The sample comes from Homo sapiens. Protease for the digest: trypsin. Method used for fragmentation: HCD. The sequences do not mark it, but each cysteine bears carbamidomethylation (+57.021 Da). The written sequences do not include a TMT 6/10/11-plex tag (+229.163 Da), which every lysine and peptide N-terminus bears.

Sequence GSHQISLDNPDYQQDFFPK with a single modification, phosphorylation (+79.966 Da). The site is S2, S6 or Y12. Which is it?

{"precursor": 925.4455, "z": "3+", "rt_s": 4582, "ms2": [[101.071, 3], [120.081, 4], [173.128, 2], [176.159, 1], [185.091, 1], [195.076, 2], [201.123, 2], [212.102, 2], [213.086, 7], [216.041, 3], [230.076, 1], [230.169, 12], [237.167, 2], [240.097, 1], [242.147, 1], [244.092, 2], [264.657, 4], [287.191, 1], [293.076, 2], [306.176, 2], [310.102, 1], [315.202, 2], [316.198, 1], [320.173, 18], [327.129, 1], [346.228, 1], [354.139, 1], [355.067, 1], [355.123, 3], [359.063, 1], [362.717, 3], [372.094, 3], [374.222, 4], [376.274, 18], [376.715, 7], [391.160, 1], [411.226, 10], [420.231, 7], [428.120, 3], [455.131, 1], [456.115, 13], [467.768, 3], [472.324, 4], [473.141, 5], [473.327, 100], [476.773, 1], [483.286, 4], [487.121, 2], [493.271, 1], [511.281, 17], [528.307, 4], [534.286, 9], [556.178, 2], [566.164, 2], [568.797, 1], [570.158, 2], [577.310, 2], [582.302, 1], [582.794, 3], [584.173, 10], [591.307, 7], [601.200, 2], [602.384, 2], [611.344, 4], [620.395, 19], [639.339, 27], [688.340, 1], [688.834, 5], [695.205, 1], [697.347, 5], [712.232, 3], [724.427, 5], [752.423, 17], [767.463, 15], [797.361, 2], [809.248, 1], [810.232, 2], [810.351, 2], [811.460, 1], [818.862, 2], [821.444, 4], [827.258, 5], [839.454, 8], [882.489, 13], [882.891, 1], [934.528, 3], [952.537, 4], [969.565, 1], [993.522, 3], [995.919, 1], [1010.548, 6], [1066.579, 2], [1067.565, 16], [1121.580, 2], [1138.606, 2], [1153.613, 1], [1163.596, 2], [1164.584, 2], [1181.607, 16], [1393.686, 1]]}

The modification is placed on Y12, which gives GSHQISLDNPDY[Phospho]QQDFFPK. Evidence: b8++ at 534.286, b8 at 1067.565 and b9 at 1181.607. Fits Y12. Does not fit S6. Judged by b4++ at 320.173, b4 at 639.339 and b5 at 752.423, the fit is to Y12 and not to S2.

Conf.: 0.99
Peak identities:
y1	376.274
y2	473.327
y2++	237.167
y3	620.395
y4	767.463
y5	882.489
y6	1010.548
y7	1138.606
y10++	797.361
b1	287.191
b2	374.222
b3	511.281
b4	639.339
b4++	320.173
b5	752.423
b5++	376.715
b6	839.454
b6++	420.231
b7	952.537
b7++	476.773
b8	1067.565
b8++	534.286
b9	1181.607
b9++	591.307
b11	1393.686
b11++	697.347
b12++	818.862
b13++	882.891
y3-H2O	602.384
y6-NH3	993.522
y7-NH3	1121.580
b3-H2O	493.271
b6-H2O	821.444
b6-H2O++	411.226
b7-H2O	934.528
b7-H2O++	467.768
b9-H2O	1163.596
b9-NH3	1164.584
b9-H2O++	582.302
b9-NH3++	582.794
b11-H2O++	688.340
b11-NH3++	688.834
b12-NH3++	810.351
b15-NH3++	995.919
a2	346.228
a3	483.286
a4	611.344
a5	724.427
a6	811.460
a9	1153.613
IS-CO internal	173.128
PD-CO internal	185.091
IS internal	201.123
NP internal	212.102
PD internal	213.086
DN internal	230.076
QI internal	242.147
QD internal	244.092
DNP internal	327.129
DY[Phospho] internal	359.063
Y[Phospho]Q internal	372.094
QDF internal	391.160
PDY[Phospho] internal	456.115
DY[Phospho]Q internal	487.121
NPDY[Phospho] internal	570.158
PDY[Phospho]Q internal	584.173
PDY[Phospho]QQ internal	712.232
PDY[Phospho]QQD internal	827.258
Q immonium	101.071
F immonium	120.081
Y(ph) immonium	216.041
tag ion	230.169